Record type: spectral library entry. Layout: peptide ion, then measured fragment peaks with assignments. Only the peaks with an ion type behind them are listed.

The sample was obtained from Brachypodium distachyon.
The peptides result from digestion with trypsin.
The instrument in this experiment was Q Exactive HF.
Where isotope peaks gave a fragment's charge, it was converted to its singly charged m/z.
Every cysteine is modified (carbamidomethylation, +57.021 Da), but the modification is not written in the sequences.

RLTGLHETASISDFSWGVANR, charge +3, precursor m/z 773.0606
110.072: 2673 "immonium H"
120.081: 1515 "immonium F"
159.092: 1474 "immonium W"
173.129: 1284 "int. SI-28"
175.119: 1455 "y1"
187.144: 536 "int. LT-28"
201.122: 826 "int. SI"
215.139: 627 "int. LT"
249.098: 1493 "int. HE-18"
267.108: 2004 "int. HE"
360.197: 1301 "y3"
459.265: 505 "y4"
516.288: 4274 "y5"
541.345: 3220 "b5"
633.846: 473 "b12^2"
650.408: 552 "a6"
678.405: 4914 "b6"
682.351: 613 "b13-18^2"
702.368: 3459 "y6"
789.399: 4724 "y7"
807.447: 5273 "b7"
890.485: 2585 "b8-18"
908.496: 3784 "b8"
936.467: 4065 "y8"
961.521: 2612 "b9-18"
979.532: 3444 "b9"
1048.554: 9999 "b10-18"
1051.495: 3296 "y9"
1066.564: 5336 "b10"
1138.526: 9843 "y10"
1161.636: 1546 "b11-18"
1248.654: 845 "b12-18"
1251.606: 1755 "y11"
1338.637: 2287 "y12"
1381.702: 3610 "b13"
1409.660: 845 "y13"
1511.733: 428 "b14-17"
1597.787: 804 "b15-18"
Match confidence: high

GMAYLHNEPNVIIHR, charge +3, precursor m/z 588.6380
110.072: 4789 "immonium H"
136.076: 5074 "immonium Y"
158.092: 424 "y1-17"
161.074: 6439 "a2"
175.119: 5679 "y1"
185.165: 778 "int. VI-28"
189.069: 5519 "b2"
207.112: 1464 "int. AY-28"
212.103: 1755 "int. PN"
213.159: 327 "int. VI"
223.153: 331 "int. LH-28"
235.107: 577 "int. AY"
249.159: 630 "int. YL-28"
251.150: 1512 "int. LH"
252.109: 1429 "int. HN"
260.105: 1994 "b3"
269.675: 335 "y4^2"
277.155: 575 "int. YL"
311.173: 832 "int. PNV"
312.177: 2805 "y2"
381.151: 383 "int. HNE"
425.261: 9435 "y3"
485.249: 597 "int. AYLH"
538.346: 9999 "y4"
606.317: 336 "y10-17^2"
614.832: 887 "y10^2"
637.412: 2249 "y5"
751.459: 803 "y6"
752.904: 448 "y12^2"
787.364: 489 "b7"
831.486: 534 "y7-17"
848.507: 4866 "y7"
916.391: 2050 "b8"
977.544: 864 "y8"
1074.553: 335 "y9-17"
1091.590: 1761 "y9"
Match confidence: high

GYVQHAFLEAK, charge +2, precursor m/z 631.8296
110.072: 4609 "immonium H"
120.081: 1283 "immonium F"
129.102: 9999 "y1-18"
130.086: 3142 "y1-17"
136.076: 2987 "immonium Y"
147.113: 4419 "y1"
181.107: 560 "int. HA-28"
193.097: 6190 "a2"
200.139: 1297 "y2-18"
209.103: 2064 "int. HA"
218.150: 6771 "y2"
221.091: 5716 "b2"
228.134: 1827 "int. VQ"
320.162: 1878 "b3"
329.182: 1494 "y3-18"
347.191: 1295 "y3"
356.170: 723 "int. HAF"
436.229: 1426 "int. VQHA"
460.279: 1071 "y4"
463.248: 954 "y8-18^2"
521.789: 656 "y9^2"
557.284: 871 "a5"
585.277: 1254 "b5"
607.344: 2227 "y5"
628.320: 660 "a6"
656.312: 2337 "b6"
678.383: 3264 "y6"
803.379: 1987 "b7"
815.440: 4443 "y7"
916.468: 1245 "b8"
926.475: 3474 "y8-17"
943.498: 1080 "y8"
1042.558: 730 "y9"
1045.513: 1120 "b9"
Match confidence: high

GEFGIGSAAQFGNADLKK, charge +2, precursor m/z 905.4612
120.081: 3569 "immonium F"
129.102: 4131 "y1-18"
130.086: 573 "y1-17"
143.117: 698 "int. GI-28"
147.113: 1716 "y1"
159.076: 480 "a2"
171.111: 635 "int. GI"
187.071: 1812 "b2"
205.095: 725 "int. FG"
216.097: 401 "int. GSA"
228.133: 442 "int. GIG"
275.206: 1112 "y2"
334.139: 1133 "b3"
388.292: 1198 "y3"
391.160: 5299 "b4"
476.250: 2545 "a5"
486.226: 420 "b5-18"
503.310: 658 "y4"
504.238: 909 "b5"
573.308: 396 "y11-17^2"
574.348: 509 "y5"
745.425: 1984 "y7"
892.490: 3206 "y8"
1003.505: 1258 "y9-17"
1020.545: 1017 "y9"
1091.583: 3312 "y10"
1162.619: 1552 "y11"
1249.658: 2485 "y12"
1306.675: 9999 "y13"
1476.768: 723 "y15"
Match confidence: high